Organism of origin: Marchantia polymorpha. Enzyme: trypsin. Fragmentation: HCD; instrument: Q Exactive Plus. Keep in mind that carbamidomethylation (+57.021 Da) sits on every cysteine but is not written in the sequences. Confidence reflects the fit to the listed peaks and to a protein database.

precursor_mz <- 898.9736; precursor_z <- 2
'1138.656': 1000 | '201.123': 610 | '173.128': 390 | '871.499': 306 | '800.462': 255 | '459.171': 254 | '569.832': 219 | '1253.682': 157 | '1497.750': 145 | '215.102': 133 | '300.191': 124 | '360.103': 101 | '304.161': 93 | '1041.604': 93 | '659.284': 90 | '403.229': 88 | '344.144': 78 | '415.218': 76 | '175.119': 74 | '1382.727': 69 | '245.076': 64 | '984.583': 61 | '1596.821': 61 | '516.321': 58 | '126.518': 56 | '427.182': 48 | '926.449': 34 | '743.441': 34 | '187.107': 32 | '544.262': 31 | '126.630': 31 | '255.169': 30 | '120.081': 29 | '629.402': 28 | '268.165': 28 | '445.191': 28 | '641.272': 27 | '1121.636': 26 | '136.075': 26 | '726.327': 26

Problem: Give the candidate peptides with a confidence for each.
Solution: {"TVVDEDPGLAGNLLVER": "99%"}

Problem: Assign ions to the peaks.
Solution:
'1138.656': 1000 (y11) | '201.123': 610 (b2) | '173.128': 390 (a2) | '871.499': 306 (y8) | '800.462': 255 (y7) | '459.171': 254 (VDED internal) | '569.832': 219 (y11 2+) | '1253.682': 157 (y12) | '1497.750': 145 (y14) | '215.102': 133 (VD internal) | '300.191': 124 (b3) | '360.103': 101 (DED internal) | '304.161': 93 (y2) | '1041.604': 93 (y10) | '659.284': 90 (b6) | '403.229': 88 (y3) | '344.144': 78 (VDE internal) | '415.218': 76 (b4) | '175.119': 74 (y1) | '1382.727': 69 (y13) | '245.076': 64 (DE internal) | '984.583': 61 (y9) | '1596.821': 61 (y15) | '516.321': 58 (none) | '126.518': 56 (none) | '427.182': 48 (none) | '926.449': 34 (b9) | '743.441': 34 (y6) | '187.107': 32 (VD-CO internal) | '544.262': 31 (b5) | '126.630': 31 (none) | '255.169': 30 (none) | '120.081': 29 (none) | '629.402': 28 (y5) | '268.165': 28 (PGL internal) | '445.191': 28 (none) | '641.272': 27 (b6-H2O) | '1121.636': 26 (y11-NH3) | '136.075': 26 (none) | '726.327': 26 (none)

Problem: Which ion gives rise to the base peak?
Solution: The ion at m/z 1138.656 is y11, corresponding to the last 11 residues (PGLAGNLLVER), charge 1+.

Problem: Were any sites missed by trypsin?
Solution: There are none.

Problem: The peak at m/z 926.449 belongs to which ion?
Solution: mz=926.449; ion=b9; description=the first 9 residues (TVVDEDPGL), charge 1+